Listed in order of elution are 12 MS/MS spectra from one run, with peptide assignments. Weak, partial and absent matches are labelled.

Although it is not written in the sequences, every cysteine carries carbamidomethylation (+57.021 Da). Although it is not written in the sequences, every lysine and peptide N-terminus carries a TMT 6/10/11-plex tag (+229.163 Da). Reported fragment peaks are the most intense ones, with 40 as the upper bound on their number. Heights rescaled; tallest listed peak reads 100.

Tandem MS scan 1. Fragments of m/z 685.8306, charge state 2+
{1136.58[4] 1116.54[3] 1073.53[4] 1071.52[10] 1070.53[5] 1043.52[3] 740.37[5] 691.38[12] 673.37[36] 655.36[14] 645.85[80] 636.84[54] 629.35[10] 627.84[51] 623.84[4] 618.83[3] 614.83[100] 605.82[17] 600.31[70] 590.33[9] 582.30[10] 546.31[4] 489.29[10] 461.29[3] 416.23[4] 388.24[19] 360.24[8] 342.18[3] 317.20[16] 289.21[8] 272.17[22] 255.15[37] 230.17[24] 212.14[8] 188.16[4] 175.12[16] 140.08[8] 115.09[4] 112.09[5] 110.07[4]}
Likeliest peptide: SATTT(ph)PSGSPR (strong, 95%)
Modified residues: phosphorylation on T5
Precursor mass error: +1.8 ppm
Protein: AP2-associated protein kinase 1 (Aak1, Q3UHJ0)
Observed mass: 1369.647 Da
Fragment matches:
{1136.58[4](?) 1116.54[3](?) 1073.53[4](?) 1071.52[10](?) 1070.53[5](?) 1043.52[3](?) 740.37[5](?) 691.38[12](?) 673.37[36](b(5)-H3PO4) 655.36[14](?) 645.85[80](?) 636.84[54](p-H3PO4++) 629.35[10](?) 627.84[51](?) 623.84[4](?) 618.83[3](?) 614.83[100](?) 605.82[17](?) 600.31[70](y(6)) 590.33[9](b(4)) 582.30[10](y(6)-H2O) 546.31[4](?) 489.29[10](b(3)) 461.29[3](a(3)) 416.23[4](y(4)) 388.24[19](b(2)) 360.24[8](a(2)) 342.18[3](y(3)-NH3) 317.20[16](b(1)) 289.21[8](a(1)) 272.17[22](y(2)) 255.15[37](y(2)-NH3) 230.17[24](intact tag) 212.14[8](?) 188.16[4](?) 175.12[16](y(1)) 140.08[8](?) 115.09[4](?) 112.09[5](R-NH3 immonium) 110.07[4](?)}

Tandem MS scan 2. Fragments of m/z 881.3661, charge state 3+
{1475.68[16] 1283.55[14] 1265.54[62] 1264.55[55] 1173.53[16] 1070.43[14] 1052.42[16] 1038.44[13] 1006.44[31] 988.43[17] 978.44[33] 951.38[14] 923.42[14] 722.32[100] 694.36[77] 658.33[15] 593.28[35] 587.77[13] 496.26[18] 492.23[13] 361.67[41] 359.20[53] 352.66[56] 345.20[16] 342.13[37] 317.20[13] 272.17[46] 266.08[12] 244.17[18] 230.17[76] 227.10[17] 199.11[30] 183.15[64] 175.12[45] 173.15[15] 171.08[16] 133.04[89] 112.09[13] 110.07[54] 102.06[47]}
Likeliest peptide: DM(ox)TECSTPLPEDCS(ph)PTHSPR (very strong, 99%)
Modified residues: oxidation on M2 and phosphorylation on S14
Precursor mass error: +2.5 ppm
Protein: A-kinase anchor protein 13 (Akap13, E9Q394)
Observed mass: 2641.076 Da
Fragment matches:
{1475.68[16](?) 1283.55[14](?) 1265.54[62](?) 1264.55[55](?) 1173.53[16](?) 1070.43[14](b(7)) 1052.42[16](b(7)-H2O) 1038.44[13](y(9)-H3PO4) 1006.44[31](b(7)-CH4SO) 988.43[17](?) 978.44[33](?) 951.38[14](b(6)-H2O) 923.42[14](y(8)-H3PO4) 722.32[100](b(4)) 694.36[77](y(6)) 658.33[15](b(4)-CH4SO) 593.28[35](b(3)) 587.77[13](?) 496.26[18](y(4)) 492.23[13](b(2)) 361.67[41](?) 359.20[53](y(3)) 352.66[56](?) 345.20[16](b(1)) 342.13[37](int PED) 317.20[13](a(1)) 272.17[46](y(2)) 266.08[12](?) 244.17[18](?) 230.17[76](intact tag) 227.10[17](int PE) 199.11[30](int TP) 183.15[64](?) 175.12[45](y(1)) 173.15[15](?) 171.08[16](?) 133.04[89](C(cam) immonium) 112.09[13](R-NH3 immonium) 110.07[54](H immonium) 102.06[47](E immonium)}

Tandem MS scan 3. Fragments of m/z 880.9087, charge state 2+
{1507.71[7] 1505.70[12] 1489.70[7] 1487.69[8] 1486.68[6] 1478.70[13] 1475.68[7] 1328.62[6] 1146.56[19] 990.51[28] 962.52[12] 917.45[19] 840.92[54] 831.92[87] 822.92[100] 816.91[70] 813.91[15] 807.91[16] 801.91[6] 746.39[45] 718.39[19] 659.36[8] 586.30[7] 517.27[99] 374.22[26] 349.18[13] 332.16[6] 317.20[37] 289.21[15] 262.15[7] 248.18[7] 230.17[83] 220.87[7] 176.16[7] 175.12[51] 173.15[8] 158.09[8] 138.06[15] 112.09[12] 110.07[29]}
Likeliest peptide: SGPTSSPFSS(ph)PASSR (very strong, 98%)
Modified residues: phosphorylation on S10
Precursor mass error: +2.7 ppm
Observed mass: 1759.803 Da
Fragment matches:
{1507.71[7](?) 1505.70[12](?) 1489.70[7](?) 1487.69[8](?) 1486.68[6](?) 1478.70[13](?) 1475.68[7](?) 1328.62[6](?) 1146.56[19](b(10)-H3PO4) 990.51[28](b(8)) 962.52[12](a(8)) 917.45[19](y(9)-H3PO4) 840.92[54](?) 831.92[87](p-H3PO4++) 822.92[100](?) 816.91[70](?) 813.91[15](?) 807.91[16](?) 801.91[6](?) 746.39[45](b(6)) 718.39[19](a(6)) 659.36[8](b(5)) 586.30[7](y(6)-H3PO4) 517.27[99](y(5)) 374.22[26](b(2)) 349.18[13](y(3)) 332.16[6](y(3)-NH3) 317.20[37](b(1)) 289.21[15](a(1)) 262.15[7](y(2)) 248.18[7](?) 230.17[83](intact tag) 220.87[7](?) 176.16[7](?) 175.12[51](y(1)) 173.15[8](?) 158.09[8](y(1)-NH3) 138.06[15](?) 112.09[12](R-NH3 immonium) 110.07[29](?)}

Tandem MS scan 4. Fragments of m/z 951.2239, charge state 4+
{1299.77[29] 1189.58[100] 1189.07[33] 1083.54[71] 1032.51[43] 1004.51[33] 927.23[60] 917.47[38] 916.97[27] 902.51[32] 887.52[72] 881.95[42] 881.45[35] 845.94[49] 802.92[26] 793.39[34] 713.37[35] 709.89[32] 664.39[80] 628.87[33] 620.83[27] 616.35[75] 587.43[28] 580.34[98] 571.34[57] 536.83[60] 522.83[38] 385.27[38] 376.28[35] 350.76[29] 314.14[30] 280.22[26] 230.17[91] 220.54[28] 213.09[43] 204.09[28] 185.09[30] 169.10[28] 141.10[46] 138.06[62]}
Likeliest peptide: KLS(ph)SSESPAPDTGSSAASGEADTSRPGTQQK (weak, 60%); or KLSSS(ph)ESPAPDTGSSAASGEADTSRPGTQQK (very weak, 10%); or KLSS(ph)SESPAPDTGSSAASGEADTSRPGTQQK (very weak, 10%); or KLSSSES(ph)PAPDTGSSAASGEADTSRPGTQQK (very weak, 5%)
Protein: Kinesin-like protein KIF21A (Kif21a, Q9QXL2)
Observed mass: 3800.866 Da
Fragment matches, taking the likeliest candidate:
{1299.77[29](?) 1189.58[100](?) 1189.07[33](y(22)++) 1083.54[71](?) 1032.51[43](y(19)++) 1004.51[33](?) 927.23[60](?) 917.47[38](y(16)++ isotope) 916.97[27](y(16)++) 902.51[32](?) 887.52[72](y(6)) 881.95[42](y(15)++ isotope) 881.45[35](y(15)++) 845.94[49](y(14)++) 802.92[26](?) 793.39[34](?) 713.37[35](b(9)++) 709.89[32](?) 664.39[80](b(9)-H3PO4++) 628.87[33](b(8)-H3PO4++) 620.83[27](?) 616.35[75](y(9)++) 587.43[28](b(1)) 580.34[98](b(7)-H3PO4++) 571.34[57](?) 536.83[60](b(6)-H3PO4++) 522.83[38](?) 385.27[38](b(3)-H3PO4++) 376.28[35](y(1)) 350.76[29](b(2)++) 314.14[30](int ESP) 280.22[26](?) 230.17[91](intact tag) 220.54[28](?) 213.09[43](int PD) 204.09[28](?) 185.09[30](int SP) 169.10[28](int PA) 141.10[46](int PA-CO) 138.06[62](?)}

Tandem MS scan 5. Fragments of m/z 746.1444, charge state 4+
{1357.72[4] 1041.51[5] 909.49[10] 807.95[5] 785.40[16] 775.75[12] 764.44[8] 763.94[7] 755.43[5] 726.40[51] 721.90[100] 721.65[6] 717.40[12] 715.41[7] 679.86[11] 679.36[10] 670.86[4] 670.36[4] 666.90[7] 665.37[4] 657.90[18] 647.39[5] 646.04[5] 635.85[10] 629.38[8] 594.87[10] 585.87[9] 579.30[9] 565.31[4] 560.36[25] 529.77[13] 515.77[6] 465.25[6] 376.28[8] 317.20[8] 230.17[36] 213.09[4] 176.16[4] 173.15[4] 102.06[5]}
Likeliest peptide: SPERTEEVLSPDGS(ph)PSKSPSK (moderate, 65%); or SPERTEEVLSPDGSPS(ph)KSPSK (very weak, 20%); or SPERTEEVLSPDGSPSKS(ph)PSK (very weak, 10%)
Protein: Gamma-adducin (Add3, Q9QYB5)
Observed mass: 2980.548 Da
Fragment matches, taking the likeliest candidate:
{1357.72[4](b(10)) 1041.51[5](b(7)-NH3) 909.49[10](?) 807.95[5](?) 785.40[16](b(12)++) 775.75[12](?) 764.44[8](y(11)-H3PO4++ isotope) 763.94[7](y(11)-H3PO4++) 755.43[5](?) 726.40[51](?) 721.90[100](?) 721.65[6](p-H3PO4++++) 717.40[12](?) 715.41[7](y(10)-H3PO4++) 679.86[11](b(10)++ isotope) 679.36[10](b(10)++) 670.86[4](b(10)-H2O++ isotope) 670.36[4](b(10)-H2O++) 666.90[7](?) 665.37[4](?) 657.90[18](y(9)-H3PO4++) 647.39[5](y(4)) 646.04[5](?) 635.85[10](b(9)++) 629.38[8](y(4)-H2O) 594.87[10](y(7)++) 585.87[9](y(7)-H2O++) 579.30[9](b(8)++) 565.31[4](?) 560.36[25](y(3)) 529.77[13](b(7)++) 515.77[6](?) 465.25[6](b(6)++) 376.28[8](y(1)) 317.20[8](b(1)) 230.17[36](intact tag) 213.09[4](?) 176.16[4](?) 173.15[4](?) 102.06[5](E immonium)}

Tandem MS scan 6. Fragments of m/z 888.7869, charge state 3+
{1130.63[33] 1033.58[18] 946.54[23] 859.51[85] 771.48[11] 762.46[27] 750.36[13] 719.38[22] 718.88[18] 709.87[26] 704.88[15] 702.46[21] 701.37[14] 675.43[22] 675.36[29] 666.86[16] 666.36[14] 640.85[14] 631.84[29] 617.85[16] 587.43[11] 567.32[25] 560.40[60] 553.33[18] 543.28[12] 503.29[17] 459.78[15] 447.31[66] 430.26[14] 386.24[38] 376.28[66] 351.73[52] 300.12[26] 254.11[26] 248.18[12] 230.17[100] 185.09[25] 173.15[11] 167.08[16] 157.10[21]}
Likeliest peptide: KDS(ph)FSQESSPSSPSDLAK (very strong, 98%)
Modified residues: phosphorylation on S3
Precursor mass error: +3.3 ppm
Protein: Protein piccolo (Pclo, Q9QYX7)
Observed mass: 2663.339 Da
Fragment matches:
{1130.63[33](y(9)) 1033.58[18](y(8)) 946.54[23](y(7)) 859.51[85](y(6)) 771.48[11](b(3)-H3PO4) 762.46[27](y(5)) 750.36[13](?) 719.38[22](b(9)-H3PO4++ isotope) 718.88[18](b(9)-H3PO4++) 709.87[26](?) 704.88[15](?) 702.46[21](b(2)) 701.37[14](?) 675.43[22](y(4)) 675.36[29](b(8)-H3PO4++) 666.86[16](?) 666.36[14](?) 640.85[14](?) 631.84[29](b(7)-H3PO4++) 617.85[16](?) 587.43[11](b(1)) 567.32[25](b(6)-H3PO4++) 560.40[60](y(3)) 553.33[18](?) 543.28[12](b(5)-H2O++) 503.29[17](b(5)-H3PO4++) 459.78[15](b(4)-H3PO4++) 447.31[66](y(2)) 430.26[14](y(6)++) 386.24[38](b(3)-H3PO4++) 376.28[66](y(1)) 351.73[52](b(2)++) 300.12[26](int PSD) 254.11[26](?) 248.18[12](?) 230.17[100](intact tag) 185.09[25](int SP) 173.15[11](?) 167.08[16](int SP-H2O) 157.10[21](int SP-CO)}

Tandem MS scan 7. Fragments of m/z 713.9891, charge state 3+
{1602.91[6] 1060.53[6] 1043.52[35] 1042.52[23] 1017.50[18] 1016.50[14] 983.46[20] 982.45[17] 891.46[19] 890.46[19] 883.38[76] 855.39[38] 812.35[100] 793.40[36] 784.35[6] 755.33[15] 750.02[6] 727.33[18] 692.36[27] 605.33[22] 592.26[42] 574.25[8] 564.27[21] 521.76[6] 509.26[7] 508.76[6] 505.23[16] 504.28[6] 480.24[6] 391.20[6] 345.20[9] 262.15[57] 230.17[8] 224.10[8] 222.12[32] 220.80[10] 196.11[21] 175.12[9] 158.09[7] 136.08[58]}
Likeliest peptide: DCSYGAVTS(ph)PTSTLESR (strong, 95%)
Modified residues: phosphorylation on S9
Precursor mass error: +2.8 ppm
Protein: Protein TANC2 (Tanc2, A2A690)
Observed mass: 2138.945 Da
Fragment matches:
{1602.91[6](?) 1060.53[6](y(10)-H3PO4) 1043.52[35](?) 1042.52[23](?) 1017.50[18](?) 1016.50[14](?) 983.46[20](b(7) isotope) 982.45[17](b(7)) 891.46[19](y(8) isotope) 890.46[19](y(8)) 883.38[76](b(6)) 855.39[38](a(6)) 812.35[100](b(5)) 793.40[36](y(7)) 784.35[6](a(5)) 755.33[15](b(4)) 750.02[6](?) 727.33[18](a(4)) 692.36[27](y(6)) 605.33[22](y(5)) 592.26[42](b(3)) 574.25[8](b(3)-H2O) 564.27[21](a(3)) 521.76[6](?) 509.26[7](?) 508.76[6](?) 505.23[16](b(2)) 504.28[6](y(4)) 480.24[6](y(9)-H3PO4++) 391.20[6](y(3)) 345.20[9](b(1)) 262.15[57](y(2)) 230.17[8](intact tag) 224.10[8](?) 222.12[32](?) 220.80[10](?) 196.11[21](?) 175.12[9](y(1)) 158.09[7](y(1)-NH3) 136.08[58](Y immonium)}

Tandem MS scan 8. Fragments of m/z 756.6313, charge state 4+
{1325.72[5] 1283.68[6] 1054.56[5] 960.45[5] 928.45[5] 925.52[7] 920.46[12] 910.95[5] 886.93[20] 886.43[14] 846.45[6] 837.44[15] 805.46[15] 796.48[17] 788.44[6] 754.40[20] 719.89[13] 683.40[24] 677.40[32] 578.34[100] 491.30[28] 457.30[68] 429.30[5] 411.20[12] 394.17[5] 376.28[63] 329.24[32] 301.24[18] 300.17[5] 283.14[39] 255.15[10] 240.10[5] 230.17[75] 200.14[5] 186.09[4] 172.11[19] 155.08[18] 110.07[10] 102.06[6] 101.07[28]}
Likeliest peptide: VQPEIEELDRS(ph)PSM(ox)PGQQVSDK (strong, 95%)
Modified residues: phosphorylation on S11 and oxidation on M14
Precursor mass error: +7.8 ppm
Protein: Synaptotagmin-5 (Syt5, Q9R0N5)
Observed mass: 3022.496 Da
Fragment matches:
{1325.72[5](?) 1283.68[6](?) 1054.56[5](b(7)) 960.45[5](b(14)-NH3++) 928.45[5](?) 925.52[7](b(6)) 920.46[12](?) 910.95[5](?) 886.93[20](b(13)-H2O++ isotope) 886.43[14](b(13)-H2O++) 846.45[6](b(13)-H3PO4++) 837.44[15](?) 805.46[15](y(5)) 796.48[17](b(5)) 788.44[6](y(5)-NH3) 754.40[20](b(11)-H3PO4++) 719.89[13](b(10)++) 683.40[24](b(4)) 677.40[32](y(4)) 578.34[100](y(3)) 491.30[28](y(2)) 457.30[68](b(2)) 429.30[5](a(2)) 411.20[12](int PGQQ) 394.17[5](?) 376.28[63](y(1)) 329.24[32](b(1)) 301.24[18](a(1)) 300.17[5](?) 283.14[39](int PGQ) 255.15[10](?) 240.10[5](?) 230.17[75](intact tag) 200.14[5](?) 186.09[4](int GQ) 172.11[19](?) 155.08[18](int PG) 110.07[10](?) 102.06[6](E immonium) 101.07[28](Q immonium)}

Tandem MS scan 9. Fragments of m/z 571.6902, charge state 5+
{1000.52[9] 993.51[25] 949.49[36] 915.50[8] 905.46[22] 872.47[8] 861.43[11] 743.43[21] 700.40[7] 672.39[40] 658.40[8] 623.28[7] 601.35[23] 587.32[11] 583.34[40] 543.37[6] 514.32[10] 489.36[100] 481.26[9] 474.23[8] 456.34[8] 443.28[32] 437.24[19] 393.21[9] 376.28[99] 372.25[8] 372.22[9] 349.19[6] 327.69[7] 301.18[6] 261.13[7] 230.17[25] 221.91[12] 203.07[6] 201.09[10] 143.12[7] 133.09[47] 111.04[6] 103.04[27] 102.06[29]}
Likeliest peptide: AAAASAAEAGIAT(ph)PGTEDSDDALLK (moderate, 65%); or AAAASAAEAGIATPGTEDS(ph)DDALLK (very weak, 15%); or AAAASAAEAGIATPGT(ph)EDSDDALLK (very weak, 10%)
Protein: 26S proteasome non-ATPase regulatory subunit 4 (Psmd4, O35226)
Observed mass: 2853.415 Da
Fragment matches, taking the likeliest candidate:
{1000.52[9](b(10)) 993.51[25](?) 949.49[36](?) 915.50[8](?) 905.46[22](?) 872.47[8](b(8)) 861.43[11](?) 743.43[21](b(7)) 700.40[7](?) 672.39[40](b(6)) 658.40[8](?) 623.28[7](?) 601.35[23](b(5)) 587.32[11](?) 583.34[40](b(5)-H2O) 543.37[6](?) 514.32[10](b(4)) 489.36[100](y(2)) 481.26[9](?) 474.23[8](?) 456.34[8](?) 443.28[32](b(3)) 437.24[19](?) 393.21[9](?) 376.28[99](y(1)) 372.25[8](b(2)) 372.22[9](?) 349.19[6](?) 327.69[7](?) 301.18[6](?) 261.13[7](?) 230.17[25](intact tag) 221.91[12](?) 203.07[6](int DS) 201.09[10](int AE) 143.12[7](?) 133.09[47](?) 111.04[6](?) 103.04[27](?) 102.06[29](E immonium)}

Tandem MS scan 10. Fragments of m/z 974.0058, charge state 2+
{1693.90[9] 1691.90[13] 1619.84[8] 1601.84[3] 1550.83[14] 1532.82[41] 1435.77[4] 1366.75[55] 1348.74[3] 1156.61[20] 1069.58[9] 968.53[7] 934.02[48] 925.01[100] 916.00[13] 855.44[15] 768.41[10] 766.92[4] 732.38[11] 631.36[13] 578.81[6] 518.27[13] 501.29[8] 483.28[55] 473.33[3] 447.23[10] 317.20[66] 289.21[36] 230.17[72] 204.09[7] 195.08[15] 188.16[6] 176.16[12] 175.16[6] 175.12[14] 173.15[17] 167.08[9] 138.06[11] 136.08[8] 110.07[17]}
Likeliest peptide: SPS(ph)PISTLSHLAGSAGR (very strong, 99%)
Modified residues: phosphorylation on S3
Precursor mass error: +7.4 ppm
Protein: Metabotropic glutamate receptor 5 (Grm5, Q3UVX5)
Observed mass: 1945.997 Da
Fragment matches:
{1693.90[9](?) 1691.90[13](?) 1619.84[8](?) 1601.84[3](?) 1550.83[14](?) 1532.82[41](y(16)-H3PO4) 1435.77[4](y(15)-H3PO4) 1366.75[55](y(14)) 1348.74[3](y(14)-H2O) 1156.61[20](y(12)) 1069.58[9](y(11)) 968.53[7](y(10)) 934.02[48](?) 925.01[100](p-H3PO4++) 916.00[13](?) 855.44[15](y(9)) 768.41[10](y(8)) 766.92[4](y(16)-H3PO4++) 732.38[11](?) 631.36[13](y(7)) 578.81[6](y(12)++) 518.27[13](y(6)) 501.29[8](?) 483.28[55](b(3)-H3PO4) 473.33[3](?) 447.23[10](y(5)) 317.20[66](b(1)) 289.21[36](a(1)) 230.17[72](intact tag) 204.09[7](?) 195.08[15](?) 188.16[6](?) 176.16[12](?) 175.16[6](?) 175.12[14](y(1)) 173.15[17](?) 167.08[9](?) 138.06[11](?) 136.08[8](?) 110.07[17](H immonium)}

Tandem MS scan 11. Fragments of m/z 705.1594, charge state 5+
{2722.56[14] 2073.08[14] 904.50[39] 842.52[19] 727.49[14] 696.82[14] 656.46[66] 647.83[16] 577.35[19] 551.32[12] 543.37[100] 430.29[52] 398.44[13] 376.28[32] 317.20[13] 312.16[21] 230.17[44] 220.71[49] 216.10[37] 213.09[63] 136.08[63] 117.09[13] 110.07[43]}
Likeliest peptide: SLLLADSNGYTNLPDVVQPSHS(ph)PTENSK (moderate, 75%); or SLLLADSNGYTNLPDVVQPS(ph)HSPTENSK (very weak, 15%)
Protein: Misshapen-like kinase 1 (Mink1, Q9JM52)
Observed mass: 3520.761 Da
Fragment matches, taking the likeliest candidate:
{2722.56[14](?) 2073.08[14](?) 904.50[39](y(6)) 842.52[19](b(6)) 727.49[14](b(5)) 696.82[14](y(10)++) 656.46[66](b(4)) 647.83[16](y(10)-H3PO4++) 577.35[19](y(3)) 551.32[12](?) 543.37[100](b(3)) 430.29[52](b(2)) 398.44[13](?) 376.28[32](y(1)) 317.20[13](b(1)) 312.16[21](int PDV) 230.17[44](intact tag) 220.71[49](?) 216.10[37](int TN) 213.09[63](int PD) 136.08[63](Y immonium) 117.09[13](?) 110.07[43](H immonium)}

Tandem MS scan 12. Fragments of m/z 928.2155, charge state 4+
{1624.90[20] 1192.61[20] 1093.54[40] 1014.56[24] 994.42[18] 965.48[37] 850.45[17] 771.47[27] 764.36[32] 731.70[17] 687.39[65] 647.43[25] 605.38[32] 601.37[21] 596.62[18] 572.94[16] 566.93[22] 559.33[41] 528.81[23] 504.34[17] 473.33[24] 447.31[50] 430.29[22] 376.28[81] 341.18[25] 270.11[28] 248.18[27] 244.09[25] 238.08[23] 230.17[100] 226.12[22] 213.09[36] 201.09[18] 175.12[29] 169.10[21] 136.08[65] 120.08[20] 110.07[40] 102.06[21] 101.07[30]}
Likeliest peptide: SLEQYDQVPDGVSGTS(ph)LPDLATLNEGILLAER (very weak, 35%); or SLEQYDQVPDGVS(ph)GTSLPDLATLNEGILLAER (very weak, 30%); or SLEQYDQVPDGVSGT(ph)SLPDLATLNEGILLAER (very weak, 20%)
Protein: Epidermal growth factor receptor substrate 15-like 1 (Eps15l1, Q60902)
Observed mass: 3708.833 Da
Fragment matches, taking the likeliest candidate:
{1624.90[20](y(15)) 1192.61[20](b(8)) 1093.54[40](b(7)) 1014.56[24](y(9)) 994.42[18](?) 965.48[37](b(6)) 850.45[17](b(5)) 771.47[27](y(7)) 764.36[32](?) 731.70[17](?) 687.39[65](b(4)) 647.43[25](?) 605.38[32](?) 601.37[21](y(5)) 596.62[18](?) 572.94[16](?) 566.93[22](?) 559.33[41](b(3)) 528.81[23](?) 504.34[17](?) 473.33[24](?) 447.31[50](?) 430.29[22](b(2)) 376.28[81](?) 341.18[25](?) 270.11[28](int PDG) 248.18[27](?) 244.09[25](?) 238.08[23](?) 230.17[100](intact tag) 226.12[22](?) 213.09[36](?) 201.09[18](?) 175.12[29](y(1)) 169.10[21](?) 136.08[65](Y immonium) 120.08[20](?) 110.07[40](?) 102.06[21](E immonium) 101.07[30](Q immonium)}

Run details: Organism(s): Mus musculus. Recorded for this sample: method: TMT labelled, phosphopeptide enrichment, LC-MS/MS. Cleaved with trypsin. Fragmentation type: HCD.